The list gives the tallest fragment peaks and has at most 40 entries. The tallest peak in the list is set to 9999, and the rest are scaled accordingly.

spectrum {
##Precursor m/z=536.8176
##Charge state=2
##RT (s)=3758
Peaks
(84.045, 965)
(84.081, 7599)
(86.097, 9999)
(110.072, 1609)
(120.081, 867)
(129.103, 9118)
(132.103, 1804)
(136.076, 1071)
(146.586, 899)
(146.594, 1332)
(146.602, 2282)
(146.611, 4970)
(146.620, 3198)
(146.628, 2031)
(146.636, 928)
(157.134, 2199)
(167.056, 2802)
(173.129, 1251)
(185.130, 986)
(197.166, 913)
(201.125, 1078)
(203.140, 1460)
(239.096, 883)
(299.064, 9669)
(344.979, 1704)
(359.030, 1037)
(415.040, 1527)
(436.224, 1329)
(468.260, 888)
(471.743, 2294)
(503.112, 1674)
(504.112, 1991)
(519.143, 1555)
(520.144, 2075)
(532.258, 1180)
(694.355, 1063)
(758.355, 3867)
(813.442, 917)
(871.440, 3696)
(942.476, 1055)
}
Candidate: KLLDLDDKL (confidence 85%) or another sequence or form (confidence 15%)
Modified residues: none; Elemental formula: C48H85N11O16; Theoretical neutral mass: 1071.6176 Da; Intensity explained: 21%; Bonds covered: 2 of 8; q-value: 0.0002; Species: Homo sapiens; Measured neutral mass: 1071.621 Da
Marked peaks: Imm-K-NH3 at 84.081, Imm-L/I at 86.097, y1+ at 132.103, b7+ at 813.442
Further peaks fit a co-eluting peptide: RIM[Oxidation]DPEIAL, charge 2, m/z 537.29; its peaks: y2+ at 203.140, b4+ at 532.258, b6+ at 758.355, b7+ at 871.440, b8+ at 942.476

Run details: Sample source (organism): Homo sapiens. Experimental condition: run type: fraction series; strain: SK-N-MC expressing HLA-A*02:01; material: cells; health: Ewing sarcoma; treatment: interferon gamma; dose: 100 IU/mL; time: 24 h; extract: HLA class I peptides (bb7.2 immunoprecipitation); fraction: 3. Digestion protocol: none (no protease). Setup: Orbitrap Fusion, HCD.